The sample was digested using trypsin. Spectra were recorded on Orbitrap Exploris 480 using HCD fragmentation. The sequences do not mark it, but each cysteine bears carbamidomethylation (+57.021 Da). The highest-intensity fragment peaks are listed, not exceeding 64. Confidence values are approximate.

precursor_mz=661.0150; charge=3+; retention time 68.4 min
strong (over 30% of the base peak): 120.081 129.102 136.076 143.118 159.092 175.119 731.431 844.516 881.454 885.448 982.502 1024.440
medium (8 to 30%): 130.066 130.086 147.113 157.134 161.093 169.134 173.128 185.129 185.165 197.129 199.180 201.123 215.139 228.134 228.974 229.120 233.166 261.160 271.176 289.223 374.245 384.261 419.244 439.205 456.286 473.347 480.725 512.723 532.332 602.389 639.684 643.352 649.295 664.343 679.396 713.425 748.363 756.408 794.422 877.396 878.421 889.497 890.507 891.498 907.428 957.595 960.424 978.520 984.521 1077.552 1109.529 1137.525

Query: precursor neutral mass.
M = (m/z − 1.00728) × 3 = 1980.023 Da.

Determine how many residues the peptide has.
The peptide is 16 residues long.

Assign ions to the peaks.
y1 +K: 147.113
y2 +K[Methyl]: 289.223
y4 +LA: 473.347
y5 +E: 602.389
y6 +E: 731.431
y7 +I: 844.516
y8 +L: 957.595
b5: 649.295
b6 +V: 748.363
b7 +E: 877.396
b7 2+: 439.205
b8 +M[Oxidation]: 1024.440
b8 2+: 512.723
b9 +L: 1137.525
y1-H2O: 129.102
y1-NH3: 130.086
y6-H2O: 713.425
a9: 1109.529
parent-CH4SO 3+: 639.684
int ELAK[Methyl]: 456.286
imm F: 120.081

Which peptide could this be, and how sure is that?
{"FSREEVEM[Oxidation]LIEELAK[Methyl]K": "90%"}

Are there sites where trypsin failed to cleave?
Number missed: 1, directly after R3.

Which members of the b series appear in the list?
b5, b6, b7, b8 and b9.